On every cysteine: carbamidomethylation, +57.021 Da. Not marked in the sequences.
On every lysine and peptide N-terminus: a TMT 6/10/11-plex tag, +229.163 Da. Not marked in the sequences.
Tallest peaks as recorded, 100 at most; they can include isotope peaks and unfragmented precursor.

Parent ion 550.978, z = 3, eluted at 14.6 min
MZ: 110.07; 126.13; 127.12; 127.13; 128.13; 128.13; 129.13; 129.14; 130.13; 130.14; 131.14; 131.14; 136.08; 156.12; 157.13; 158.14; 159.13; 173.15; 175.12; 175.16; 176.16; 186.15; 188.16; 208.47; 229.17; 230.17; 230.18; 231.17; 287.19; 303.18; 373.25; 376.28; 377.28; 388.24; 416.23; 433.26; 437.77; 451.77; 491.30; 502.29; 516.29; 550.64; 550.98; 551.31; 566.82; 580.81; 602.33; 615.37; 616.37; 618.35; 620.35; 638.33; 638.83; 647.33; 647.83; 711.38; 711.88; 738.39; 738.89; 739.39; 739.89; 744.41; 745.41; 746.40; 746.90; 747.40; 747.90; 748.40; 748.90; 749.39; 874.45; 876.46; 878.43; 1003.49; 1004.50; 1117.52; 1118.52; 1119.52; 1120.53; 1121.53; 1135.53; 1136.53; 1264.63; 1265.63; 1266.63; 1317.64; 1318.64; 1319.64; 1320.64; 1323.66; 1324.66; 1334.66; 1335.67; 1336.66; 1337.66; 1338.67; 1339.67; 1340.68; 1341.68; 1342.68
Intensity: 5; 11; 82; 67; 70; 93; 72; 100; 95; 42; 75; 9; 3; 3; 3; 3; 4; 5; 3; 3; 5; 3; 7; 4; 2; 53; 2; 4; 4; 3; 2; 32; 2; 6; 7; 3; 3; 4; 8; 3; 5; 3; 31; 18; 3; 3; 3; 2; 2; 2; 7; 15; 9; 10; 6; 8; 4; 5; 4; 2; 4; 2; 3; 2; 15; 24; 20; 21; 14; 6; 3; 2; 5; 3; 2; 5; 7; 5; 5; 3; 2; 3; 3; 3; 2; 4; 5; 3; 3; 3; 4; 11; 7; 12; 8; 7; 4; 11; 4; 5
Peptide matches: {"GEKEEEDK": "high"}
PTMs: only the fixed ones
Molecular formula: C62[13C]12H122N13[15N]3O25
Calculated monoisotopic mass: 1649.9081 Da
Cleavages seen: 7 of 7
Stretches of unproven order: none
Fragment assignments: 126.13: tag reporter | 127.12: tag reporter | 127.13: tag reporter | 128.13: tag reporter | 128.13: tag reporter | 129.13: tag reporter | 129.14: tag reporter | 130.13: tag reporter | 130.14: tag reporter | 131.14: tag reporter | 131.14: tag reporter | 230.17: whole tag | 231.17: whole tag isotope | 287.19: b1 | 376.28: y1 | 377.28: y1 isotope | 388.24: a2 | 416.23: b2 | 451.77: b4(2+) | 491.30: y2 | 516.29: b5(2+) | 550.98: prec(3+) | 551.31: prec(3+) isotope | 580.81: b6(2+) | 602.33: y3-18 | 618.35: y6(2+) | 620.35: y3 | 638.33: b7(2+) | 638.83: b7(2+) isotope | 749.39: y4 | 878.43: y5

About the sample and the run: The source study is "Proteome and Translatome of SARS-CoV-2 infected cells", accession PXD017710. Sample origin: Homo sapiens. Conditions of this sample: run type: fraction series; material: cells; fraction: 1. Digestion enzyme: trypsin. The mass spectrometer used was Q Exactive HF, with HCD as the fragmentation method.